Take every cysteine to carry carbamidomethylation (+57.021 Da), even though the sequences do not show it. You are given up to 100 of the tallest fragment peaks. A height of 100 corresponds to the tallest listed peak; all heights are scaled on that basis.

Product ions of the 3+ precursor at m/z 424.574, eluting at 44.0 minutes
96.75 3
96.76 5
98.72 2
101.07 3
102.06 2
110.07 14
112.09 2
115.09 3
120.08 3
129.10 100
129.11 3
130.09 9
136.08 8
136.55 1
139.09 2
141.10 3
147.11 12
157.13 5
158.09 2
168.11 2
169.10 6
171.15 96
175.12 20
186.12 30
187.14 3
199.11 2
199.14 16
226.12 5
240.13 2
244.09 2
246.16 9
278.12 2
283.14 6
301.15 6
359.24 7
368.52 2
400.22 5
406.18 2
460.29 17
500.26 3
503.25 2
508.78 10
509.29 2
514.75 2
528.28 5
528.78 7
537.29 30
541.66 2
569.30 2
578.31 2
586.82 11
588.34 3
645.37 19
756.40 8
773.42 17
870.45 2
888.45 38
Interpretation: VVGKDQGQTLAR (secure)
Share of listed intensity explained: 64%
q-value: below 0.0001
Source protein: small monomeric GTPase (TRIADDRAFT_55369, B3RUQ0)
Protein positions: 125-136
Observed mass: 1270.700 Da
Peak labels: imm(Q) = 101.07; imm(R-17) = 112.09; imm(R) = 129.11; y1-17 = 158.09; a2 = 171.15; y1 = 175.12; int(GK) = 186.12; b2 = 199.14; int(DQ) = 244.09; y2 = 246.16; int(GKD) = 301.15; y3 = 359.24; int(VGKD) = 400.22; y4 = 460.29; y9-17(2+) = 500.26; y9(2+) = 508.78; y10-18(2+) = 528.28; y10-17(2+) = 528.78; y10(2+) = 537.29; y11-17(2+) = 578.31; y11(2+) = 586.82; y5 = 588.34; y6 = 645.37; y7-17 = 756.40; y7 = 773.42; y8-18 = 870.45; y8 = 888.45

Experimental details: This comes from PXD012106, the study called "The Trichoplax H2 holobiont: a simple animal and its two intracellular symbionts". Sample from Trichoplax sp. H2. Conditions of this sample: material: whole animals. Digestion protease: trypsin. Fragmentation: HCD; instrument: Q Exactive.